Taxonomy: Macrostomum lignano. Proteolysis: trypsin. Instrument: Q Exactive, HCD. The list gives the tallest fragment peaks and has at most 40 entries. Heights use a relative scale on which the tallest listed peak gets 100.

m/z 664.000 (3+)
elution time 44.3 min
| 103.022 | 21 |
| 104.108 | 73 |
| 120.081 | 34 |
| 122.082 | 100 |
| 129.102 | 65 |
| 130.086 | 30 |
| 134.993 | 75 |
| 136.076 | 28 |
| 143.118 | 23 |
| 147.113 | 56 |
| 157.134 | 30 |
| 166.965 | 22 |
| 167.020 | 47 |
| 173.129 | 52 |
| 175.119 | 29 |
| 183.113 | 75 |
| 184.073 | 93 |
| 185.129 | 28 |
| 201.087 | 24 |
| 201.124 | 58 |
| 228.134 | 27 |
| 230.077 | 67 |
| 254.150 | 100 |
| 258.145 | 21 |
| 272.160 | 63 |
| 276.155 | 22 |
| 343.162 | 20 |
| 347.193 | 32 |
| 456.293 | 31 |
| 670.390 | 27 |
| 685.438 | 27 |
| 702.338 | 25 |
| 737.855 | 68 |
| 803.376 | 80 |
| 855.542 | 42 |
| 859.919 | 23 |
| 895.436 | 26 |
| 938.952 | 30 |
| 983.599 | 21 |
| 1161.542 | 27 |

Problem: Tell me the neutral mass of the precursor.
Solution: The value is 1988.978 Da, the product of (m/z − 1.00728) and 3.

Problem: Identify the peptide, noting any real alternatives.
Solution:
#1 LSALMAEIEAEREAEAEK (prob. 99%)

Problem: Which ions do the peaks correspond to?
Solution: {"y1-H2O": 129.102, "y1-NH3": 130.086, "y1": 147.113, "internal AL-CO": 157.134, "a2": 173.129, "b2-H2O": 183.113, "internal AL": 185.129, "internal AE": 201.087, "b2": 201.124, "b3-H2O": 254.150, "y2-H2O": 258.145, "b3": 272.160, "y2": 276.155, "y3": 347.193, "y12^2": 702.338, "y13^2": 737.855, "y14^2": 803.376, "y15^2": 859.919, "y16^2": 895.436, "y17^2": 938.952, "y10": 1161.542}